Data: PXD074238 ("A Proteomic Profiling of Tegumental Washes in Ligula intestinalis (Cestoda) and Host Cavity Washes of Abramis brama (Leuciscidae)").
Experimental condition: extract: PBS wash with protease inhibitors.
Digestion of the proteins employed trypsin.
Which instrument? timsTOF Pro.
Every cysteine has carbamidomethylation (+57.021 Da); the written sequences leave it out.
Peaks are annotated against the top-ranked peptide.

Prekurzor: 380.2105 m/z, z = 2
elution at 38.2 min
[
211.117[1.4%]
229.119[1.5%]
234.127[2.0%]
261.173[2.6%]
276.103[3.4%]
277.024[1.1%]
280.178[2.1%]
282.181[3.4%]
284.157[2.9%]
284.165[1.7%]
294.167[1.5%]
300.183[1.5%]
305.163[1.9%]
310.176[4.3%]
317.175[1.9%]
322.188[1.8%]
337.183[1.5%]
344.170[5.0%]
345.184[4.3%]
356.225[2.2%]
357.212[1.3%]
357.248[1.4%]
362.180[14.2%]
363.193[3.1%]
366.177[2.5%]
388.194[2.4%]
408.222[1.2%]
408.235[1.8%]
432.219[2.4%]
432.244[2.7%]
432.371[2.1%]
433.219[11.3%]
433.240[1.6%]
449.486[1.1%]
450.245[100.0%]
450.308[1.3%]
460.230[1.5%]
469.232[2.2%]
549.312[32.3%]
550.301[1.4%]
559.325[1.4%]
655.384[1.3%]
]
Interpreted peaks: 322.188 y2, 450.245 y4, 549.312 y5, 310.176 b3, 305.163 y2-NH3, 362.180 y3-NH3, 433.219 y4-NH3, 282.181 a3
Proposed peptide: [-17.0265]-QVVAGFR
ID confidence: 0.80